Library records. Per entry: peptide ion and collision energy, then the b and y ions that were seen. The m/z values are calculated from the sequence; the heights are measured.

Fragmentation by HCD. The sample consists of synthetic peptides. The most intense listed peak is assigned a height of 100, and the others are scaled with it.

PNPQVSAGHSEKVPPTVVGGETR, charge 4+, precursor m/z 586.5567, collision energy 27
<pre>
212.10:67 b2;
276.17:13 y2;
309.66:13 y6(2+);
405.21:6 y3;
462.23:11 y4;
506.77:55 y10(2+);
519.25:70 y5;
542.95:12 b16(3+);
575.97:29 b17(3+);
608.99:11 b18(3+);
618.32:42 y6;
711.37:100 y21(3+);
717.39:14 y7;
818.44:11 y8;
863.45:19 b17(2+);
915.49:10 y9;
1012.54:12 y10
</pre>

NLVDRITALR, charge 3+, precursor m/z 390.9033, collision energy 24
<pre>
175.12:3 y1;
228.13:5 b2;
230.65:1 y4(2+);
288.20:2 y2;
327.20:1 b3;
356.21:5 b6(2+);
359.24:6 y3;
365.24:7 y6(2+);
422.75:35 y7(2+);
460.29:6 y4;
472.29:100 y8(2+);
528.83:13 y9(2+);
573.37:1 y5
</pre>

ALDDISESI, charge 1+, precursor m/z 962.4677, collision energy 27
<pre>
132.10:1 y1;
185.13:14 b2;
219.13:9 y2;
300.16:13 b3;
348.18:2 y3;
415.18:100 b4;
435.21:4 y4;
528.27:32 b5;
548.29:3 y5;
615.30:17 b6;
663.32:1 y6;
744.34:9 b7;
778.35:1 y7;
831.37:10 b8;
891.43:1 y8
</pre>

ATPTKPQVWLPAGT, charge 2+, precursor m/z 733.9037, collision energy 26
<pre>
173.09:9 b2;
345.18:100 y4;
458.26:15 y5;
647.86:41 y12(2+);
823.47:6 b8;
968.52:10 y9;
1009.55:9 b9;
1122.63:72 b10;
1294.72:10 y12
</pre>

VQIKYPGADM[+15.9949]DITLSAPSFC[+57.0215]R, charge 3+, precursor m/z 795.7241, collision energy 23
<pre>
175.12:1 y1;
228.13:19 b2;
333.66:11 y5(2+);
335.15:3 y2;
341.22:8 b3;
369.17:2 y6(2+);
469.23:3 y8(2+);
469.31:4 b4;
482.22:1 y3;
519.76:1 y9(2+);
560.28:4 b10(2+);
569.25:1 y4;
617.79:26 b11(2+);
632.38:13 b5;
666.30:100 y5;
674.33:23 b12(2+);
724.86:25 b13(2+);
737.34:37 y6;
781.40:19 b14(2+);
824.37:79 y7;
824.92:13 b15(2+);
857.49:3 b8;
860.43:15 b16(2+);
877.40:7 y16(2+);
937.46:26 y8;
958.93:3 y17(2+);
972.51:4 b9;
1022.98:4 y18(2+);
1038.50:53 y9;
1079.52:9 y19(2+);
1119.55:2 b10;
1151.59:2 y10;
1234.58:4 b11;
1266.61:1 y11;
1347.66:4 b12
</pre>

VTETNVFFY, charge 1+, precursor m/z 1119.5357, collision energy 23
<pre>
545.26:33 b5;
644.33:100 b6;
790.38:14 y6;
791.39:86 b7;
938.46:86 b8
</pre>

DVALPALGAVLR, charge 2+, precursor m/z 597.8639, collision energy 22
<pre>
175.12:1 y1;
215.10:7 b2;
286.14:46 b3;
288.20:1 y2;
387.27:1 y3;
398.76:16 y8(2+);
399.22:27 b4;
455.30:6 y9(2+);
458.31:1 y4;
490.82:1 y10(2+);
496.28:1 b5;
515.33:6 y5;
567.31:1 b6;
628.41:2 y6;
680.40:3 b7;
699.45:1 y7;
737.42:1 b8;
796.50:100 y8;
808.46:1 b9;
907.52:1 b10;
909.59:4 y9;
980.63:7 y10;
1020.61:1 b11
</pre>

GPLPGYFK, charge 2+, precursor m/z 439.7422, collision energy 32
<pre>
147.11:6 y1;
155.08:100 b2;
268.17:7 b3;
294.18:17 y2;
306.16:7 y5(2+);
362.71:1 y6(2+);
411.23:1 y7(2+);
457.24:7 y3;
514.27:11 y4;
611.32:81 y5;
724.40:12 y6
</pre>